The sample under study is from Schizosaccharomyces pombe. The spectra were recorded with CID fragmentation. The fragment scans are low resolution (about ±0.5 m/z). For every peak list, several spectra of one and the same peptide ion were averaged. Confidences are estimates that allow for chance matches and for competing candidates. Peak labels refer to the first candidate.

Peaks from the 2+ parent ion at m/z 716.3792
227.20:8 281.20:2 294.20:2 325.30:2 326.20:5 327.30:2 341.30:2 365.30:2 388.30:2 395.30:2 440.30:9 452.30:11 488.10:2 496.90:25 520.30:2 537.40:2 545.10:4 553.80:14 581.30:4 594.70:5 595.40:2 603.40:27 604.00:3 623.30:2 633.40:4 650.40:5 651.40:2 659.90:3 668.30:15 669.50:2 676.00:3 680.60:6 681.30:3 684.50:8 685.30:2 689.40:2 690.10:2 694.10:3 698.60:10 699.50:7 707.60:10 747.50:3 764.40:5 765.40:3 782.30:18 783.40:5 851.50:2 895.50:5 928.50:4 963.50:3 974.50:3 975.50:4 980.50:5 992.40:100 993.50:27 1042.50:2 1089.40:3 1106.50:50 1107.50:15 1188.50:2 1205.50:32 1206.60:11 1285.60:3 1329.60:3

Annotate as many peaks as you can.
294.20	y2
365.30	y3
452.30	y4
581.30	y5
668.30	y6
782.30	y7
895.50	y8
992.40	y9
496.90	y9 2+
1106.50	y10
553.80	y10 2+
1205.50	y11
603.40	y11 2+
659.90	y12 2+
227.20	b2
326.20	b3
440.30	b4
537.40	b5
650.40	b6
851.50	b8
980.50	b9
1285.60	b12
974.50	y9-H2O
975.50	y9-NH3
1089.40	y10-NH3
1188.50	y11-NH3
520.30	b5-NH3
633.40	b6-NH3
747.50	b7-NH3
963.50	b9-NH3
707.60	prec-H2O 2+
651.40	b6 iso1
783.40	y7 iso1
993.50	y9 iso1
1107.50	y10 iso1
1206.60	y11 iso1

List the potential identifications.
IIVNPINSESAM[Oxidation]K [99%]